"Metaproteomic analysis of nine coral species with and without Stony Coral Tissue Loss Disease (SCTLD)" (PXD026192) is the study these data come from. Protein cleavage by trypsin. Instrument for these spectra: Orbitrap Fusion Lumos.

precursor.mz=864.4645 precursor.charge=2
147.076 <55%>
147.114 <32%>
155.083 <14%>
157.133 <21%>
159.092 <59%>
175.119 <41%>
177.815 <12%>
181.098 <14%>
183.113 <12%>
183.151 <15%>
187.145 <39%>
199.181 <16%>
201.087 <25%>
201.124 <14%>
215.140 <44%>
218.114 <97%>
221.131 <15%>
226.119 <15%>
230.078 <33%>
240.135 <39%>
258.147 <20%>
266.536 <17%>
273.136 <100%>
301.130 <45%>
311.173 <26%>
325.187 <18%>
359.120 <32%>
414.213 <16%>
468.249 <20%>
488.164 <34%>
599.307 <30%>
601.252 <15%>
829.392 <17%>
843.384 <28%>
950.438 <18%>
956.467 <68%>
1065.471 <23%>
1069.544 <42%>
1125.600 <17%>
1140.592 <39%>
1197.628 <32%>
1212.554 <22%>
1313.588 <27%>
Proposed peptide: NDEELNKLLGGITIAQ - 99%
PTMs: none
Chemical formula: C74H126N20O27
Precursor error: +2.5 ppm
Intensity explained: 33%
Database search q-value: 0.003
Order not fixed by the main ion series: N1-D2, N6-K7, G10-I14
Ion assignments:
m/z 147.076: y1+
m/z 201.087: y2-NH3+
m/z 218.114: y2+
m/z 230.078: b2+
m/z 359.120: b3+
m/z 488.164: b4+
m/z 601.252: b5+
m/z 843.384: b7+
m/z 956.467: b8+
m/z 1069.544: b9+